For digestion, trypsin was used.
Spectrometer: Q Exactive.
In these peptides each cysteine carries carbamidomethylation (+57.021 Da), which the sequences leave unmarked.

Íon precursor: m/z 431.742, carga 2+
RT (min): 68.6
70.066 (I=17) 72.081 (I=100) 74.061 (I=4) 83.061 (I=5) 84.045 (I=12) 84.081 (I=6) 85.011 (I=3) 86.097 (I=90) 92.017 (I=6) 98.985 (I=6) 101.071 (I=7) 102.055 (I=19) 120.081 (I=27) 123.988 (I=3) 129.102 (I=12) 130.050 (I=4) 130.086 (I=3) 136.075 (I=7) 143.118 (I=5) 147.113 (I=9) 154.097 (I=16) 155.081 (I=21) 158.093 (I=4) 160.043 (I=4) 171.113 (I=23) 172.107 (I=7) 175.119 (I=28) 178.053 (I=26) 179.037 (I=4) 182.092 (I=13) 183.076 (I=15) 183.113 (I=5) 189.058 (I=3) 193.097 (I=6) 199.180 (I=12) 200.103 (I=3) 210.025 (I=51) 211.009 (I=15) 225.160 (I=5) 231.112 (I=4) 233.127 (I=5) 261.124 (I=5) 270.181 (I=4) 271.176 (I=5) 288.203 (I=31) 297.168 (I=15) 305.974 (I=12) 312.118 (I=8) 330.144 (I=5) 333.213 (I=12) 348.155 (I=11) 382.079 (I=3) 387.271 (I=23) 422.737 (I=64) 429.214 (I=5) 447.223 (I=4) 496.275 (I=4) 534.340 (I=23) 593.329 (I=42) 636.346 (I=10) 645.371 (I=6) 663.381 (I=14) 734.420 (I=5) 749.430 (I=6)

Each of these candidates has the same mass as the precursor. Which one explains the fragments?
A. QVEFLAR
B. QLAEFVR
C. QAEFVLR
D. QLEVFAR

C.

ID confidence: 99%
What each peak is: 72.081 Imm-V | 84.045 Imm-E-H2O | 86.097 Imm-L/I | 101.071 a1 | 102.055 Imm-E | 120.081 Imm-F | 158.093 y1-NH3 | 172.107 a2 | 175.119 y1 | 182.092 b2-H2O | 183.076 b2-NH3 | 200.103 b2 | 271.176 y2-NH3 | 288.203 y2 | 312.118 b3-NH3 | 330.144 internal AEF-H2O | 348.155 internal AEF | 387.271 y3 | 422.737 prec-H2O++ | 447.223 internal AEFV | 534.340 y4 | 645.371 y5-H2O | 663.381 y5 | 734.420 y6
Likely also present: LGVPYSVK, charge 2, m/z 431.76; its peaks: 147.113 y1 | 171.113 b2 | 270.181 b3 | 333.213 y3 | 496.275 y4 | 593.329 y5